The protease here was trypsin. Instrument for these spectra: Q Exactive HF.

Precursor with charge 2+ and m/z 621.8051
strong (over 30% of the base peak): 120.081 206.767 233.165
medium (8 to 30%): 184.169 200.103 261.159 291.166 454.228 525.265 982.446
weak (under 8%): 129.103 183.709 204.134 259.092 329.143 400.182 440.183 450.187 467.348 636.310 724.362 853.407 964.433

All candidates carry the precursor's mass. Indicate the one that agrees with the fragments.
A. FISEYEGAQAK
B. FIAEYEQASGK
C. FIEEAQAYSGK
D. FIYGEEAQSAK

C, which is FIEEAQAYSGK. b and y ions with a match: 2 for A, 4 for B, 8 for C and 2 for D.

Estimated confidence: 0.99
Peak assignments: 120.081 (immonium F), 129.103 (y1-H2O), 200.103 (int AQ), 204.134 (y2), 233.165 (a2), 259.092 (int EE), 261.159 (b2), 291.166 (y3), 329.143 (int EAQ), 400.182 (int EAQA), 454.228 (y4), 525.265 (y5), 724.362 (y7), 853.407 (y8), 964.433 (y9-H2O), 982.446 (y9)